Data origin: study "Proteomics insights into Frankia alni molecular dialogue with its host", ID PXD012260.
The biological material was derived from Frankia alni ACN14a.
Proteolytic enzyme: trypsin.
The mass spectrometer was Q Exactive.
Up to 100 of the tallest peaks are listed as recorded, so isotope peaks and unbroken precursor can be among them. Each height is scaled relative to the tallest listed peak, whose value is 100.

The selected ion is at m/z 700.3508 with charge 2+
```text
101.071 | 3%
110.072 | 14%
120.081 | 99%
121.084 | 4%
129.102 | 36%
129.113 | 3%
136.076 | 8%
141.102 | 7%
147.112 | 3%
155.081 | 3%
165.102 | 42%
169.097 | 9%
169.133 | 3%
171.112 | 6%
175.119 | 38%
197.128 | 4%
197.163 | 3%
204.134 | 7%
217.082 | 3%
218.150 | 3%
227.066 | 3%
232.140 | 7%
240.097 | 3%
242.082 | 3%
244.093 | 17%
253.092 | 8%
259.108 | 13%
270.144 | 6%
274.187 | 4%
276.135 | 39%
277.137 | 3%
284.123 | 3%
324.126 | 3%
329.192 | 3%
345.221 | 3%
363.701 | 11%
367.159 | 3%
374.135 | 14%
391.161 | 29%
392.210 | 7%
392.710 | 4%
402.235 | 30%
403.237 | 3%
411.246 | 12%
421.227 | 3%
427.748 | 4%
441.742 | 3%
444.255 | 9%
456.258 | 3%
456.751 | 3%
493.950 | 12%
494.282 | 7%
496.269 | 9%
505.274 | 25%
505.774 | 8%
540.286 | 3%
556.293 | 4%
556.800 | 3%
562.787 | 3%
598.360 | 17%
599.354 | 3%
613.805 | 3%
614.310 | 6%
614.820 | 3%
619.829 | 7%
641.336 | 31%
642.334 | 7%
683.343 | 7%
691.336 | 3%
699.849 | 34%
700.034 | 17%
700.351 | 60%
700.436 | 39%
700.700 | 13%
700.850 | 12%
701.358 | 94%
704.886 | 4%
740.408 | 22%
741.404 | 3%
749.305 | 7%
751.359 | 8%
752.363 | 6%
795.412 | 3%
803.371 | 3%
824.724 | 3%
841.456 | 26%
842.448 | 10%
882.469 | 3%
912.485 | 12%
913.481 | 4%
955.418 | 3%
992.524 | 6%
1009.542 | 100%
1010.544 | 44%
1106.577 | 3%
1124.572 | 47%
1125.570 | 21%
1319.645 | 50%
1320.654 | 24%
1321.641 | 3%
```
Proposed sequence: FQDPATVTEHVR - 0.99
Theoretical neutral mass: 1398.6892 Da
Error: -1.5 ppm
Intensity explained: 54%
Bonds covered: 10 of 11
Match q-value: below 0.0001
Organism: Frankia alni
Observed mass: 1398.687 Da
Peak labels: immonium Q 101.071, immonium H 110.072, immonium F 120.081, immonium F M+1 121.084, immonium R 129.113, int PA-CO 141.102, int PA 169.097, y1 175.119, int QD 244.093, b2-NH3 259.108, int PAT 270.144, y2 274.187, b2 276.135, b2 M+1 277.137, int DPA 284.123, b3-NH3 374.135, b3 391.161, y3 411.246, y7^2+ 421.227, y8^2+ 456.751, y9-H2O^2+ 496.269, y9^2+ 505.274, y9^2+ M+1 505.774, y4 540.286, y10^2+ 562.787, y5 641.336, y5 M+1 642.334, p^2+ 700.351, p^2+ M+1 700.850, y6 740.408, y7 841.456, y8 912.485, y8 M+1 913.481, y9-NH3 992.524, y9 1009.542, y9 M+1 1010.544, y10 1124.572, y10 M+1 1125.570